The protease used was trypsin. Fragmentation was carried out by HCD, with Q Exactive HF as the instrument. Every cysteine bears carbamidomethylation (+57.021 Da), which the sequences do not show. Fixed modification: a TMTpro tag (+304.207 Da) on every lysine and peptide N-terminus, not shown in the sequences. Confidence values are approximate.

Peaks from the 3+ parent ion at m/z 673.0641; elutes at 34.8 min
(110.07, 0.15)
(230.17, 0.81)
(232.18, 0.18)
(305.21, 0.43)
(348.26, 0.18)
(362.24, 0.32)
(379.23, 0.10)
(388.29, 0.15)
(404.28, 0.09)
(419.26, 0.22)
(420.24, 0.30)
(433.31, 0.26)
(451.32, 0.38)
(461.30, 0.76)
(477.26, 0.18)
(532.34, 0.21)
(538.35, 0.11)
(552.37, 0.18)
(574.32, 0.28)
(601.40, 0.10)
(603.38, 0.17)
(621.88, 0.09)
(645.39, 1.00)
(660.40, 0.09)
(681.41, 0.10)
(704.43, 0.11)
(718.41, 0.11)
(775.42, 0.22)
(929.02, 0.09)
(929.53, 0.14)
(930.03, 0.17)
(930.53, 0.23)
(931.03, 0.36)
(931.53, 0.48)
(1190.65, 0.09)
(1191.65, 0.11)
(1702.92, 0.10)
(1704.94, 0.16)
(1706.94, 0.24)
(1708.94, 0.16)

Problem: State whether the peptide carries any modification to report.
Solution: No, none to report.

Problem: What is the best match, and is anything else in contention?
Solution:
1) NLQDEKETK	confident

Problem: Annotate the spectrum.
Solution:
mz,ion
305.21,tag ion
419.26,b(1)
433.31,y(1)-H2O
451.32,y(1)
532.34,b(2)
552.37,y(2)
621.88,y(5)(2+)
660.40,b(3)
681.41,y(3)
775.42,b(4)

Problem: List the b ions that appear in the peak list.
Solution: b1, b2, b3 and b4.